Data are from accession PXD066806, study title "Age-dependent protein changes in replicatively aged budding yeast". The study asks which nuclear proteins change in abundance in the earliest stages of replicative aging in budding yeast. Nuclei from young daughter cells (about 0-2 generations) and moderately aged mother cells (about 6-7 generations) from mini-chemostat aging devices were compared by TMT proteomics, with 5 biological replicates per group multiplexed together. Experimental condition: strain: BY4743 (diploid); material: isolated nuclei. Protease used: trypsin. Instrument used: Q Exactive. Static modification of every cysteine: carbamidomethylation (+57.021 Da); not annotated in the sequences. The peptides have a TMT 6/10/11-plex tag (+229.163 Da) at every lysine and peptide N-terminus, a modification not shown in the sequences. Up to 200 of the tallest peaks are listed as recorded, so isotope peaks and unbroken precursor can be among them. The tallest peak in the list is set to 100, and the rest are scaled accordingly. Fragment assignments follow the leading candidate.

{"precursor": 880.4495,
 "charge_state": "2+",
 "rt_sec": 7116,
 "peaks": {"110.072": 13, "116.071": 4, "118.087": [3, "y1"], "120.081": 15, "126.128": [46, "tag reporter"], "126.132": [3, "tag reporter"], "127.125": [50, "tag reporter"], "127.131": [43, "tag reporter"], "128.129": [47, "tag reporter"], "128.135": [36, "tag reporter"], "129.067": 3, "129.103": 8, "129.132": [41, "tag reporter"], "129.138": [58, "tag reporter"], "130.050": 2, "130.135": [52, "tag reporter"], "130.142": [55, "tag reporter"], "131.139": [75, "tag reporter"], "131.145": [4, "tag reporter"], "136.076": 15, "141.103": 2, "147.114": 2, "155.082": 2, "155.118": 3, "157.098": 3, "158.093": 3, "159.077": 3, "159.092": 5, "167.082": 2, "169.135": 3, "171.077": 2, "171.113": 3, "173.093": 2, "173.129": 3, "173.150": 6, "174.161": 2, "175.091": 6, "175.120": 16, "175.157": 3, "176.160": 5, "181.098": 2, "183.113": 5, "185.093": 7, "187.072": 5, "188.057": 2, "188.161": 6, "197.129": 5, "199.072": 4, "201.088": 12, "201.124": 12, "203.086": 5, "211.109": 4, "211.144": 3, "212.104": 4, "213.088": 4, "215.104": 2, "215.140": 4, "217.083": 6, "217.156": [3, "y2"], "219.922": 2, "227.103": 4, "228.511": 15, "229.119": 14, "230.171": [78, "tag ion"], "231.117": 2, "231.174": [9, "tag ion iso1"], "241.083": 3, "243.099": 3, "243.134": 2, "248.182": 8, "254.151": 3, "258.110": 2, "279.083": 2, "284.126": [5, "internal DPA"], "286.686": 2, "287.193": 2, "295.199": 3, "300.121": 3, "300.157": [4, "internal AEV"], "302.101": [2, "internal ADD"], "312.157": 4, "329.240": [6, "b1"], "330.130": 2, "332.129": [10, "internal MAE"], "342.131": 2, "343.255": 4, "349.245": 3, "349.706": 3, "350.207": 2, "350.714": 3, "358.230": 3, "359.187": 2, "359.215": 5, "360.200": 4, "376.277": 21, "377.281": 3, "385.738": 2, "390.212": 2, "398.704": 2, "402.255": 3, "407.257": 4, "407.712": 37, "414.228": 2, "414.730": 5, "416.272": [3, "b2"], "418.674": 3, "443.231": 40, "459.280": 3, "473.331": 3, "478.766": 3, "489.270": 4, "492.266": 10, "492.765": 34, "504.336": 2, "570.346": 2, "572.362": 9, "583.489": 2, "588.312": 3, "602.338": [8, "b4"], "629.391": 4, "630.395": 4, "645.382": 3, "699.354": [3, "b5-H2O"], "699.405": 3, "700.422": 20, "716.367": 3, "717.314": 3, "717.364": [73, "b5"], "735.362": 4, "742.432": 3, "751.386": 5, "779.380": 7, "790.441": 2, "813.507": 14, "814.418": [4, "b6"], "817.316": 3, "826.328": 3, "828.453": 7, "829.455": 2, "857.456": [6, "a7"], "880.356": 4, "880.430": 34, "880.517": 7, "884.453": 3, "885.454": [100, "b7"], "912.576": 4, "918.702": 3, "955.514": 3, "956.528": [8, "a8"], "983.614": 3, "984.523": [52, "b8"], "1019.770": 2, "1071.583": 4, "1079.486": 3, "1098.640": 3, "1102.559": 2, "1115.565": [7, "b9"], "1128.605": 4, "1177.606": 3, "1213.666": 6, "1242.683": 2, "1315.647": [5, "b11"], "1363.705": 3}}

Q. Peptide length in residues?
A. 15 residues long.

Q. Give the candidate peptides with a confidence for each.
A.
* VSADDPAVMAEVEVV (almost certain)

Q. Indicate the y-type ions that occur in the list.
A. y1 and y2.

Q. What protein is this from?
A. Low-affinity glucose transporter HXT4 (HXT4, P32467), residues 288 to 302.

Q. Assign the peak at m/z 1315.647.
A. m/z: 1315.647 | Ion: b11 | Description: the first 11 residues (VSADDPAVMAE), charge 1+

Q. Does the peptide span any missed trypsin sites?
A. No missed sites.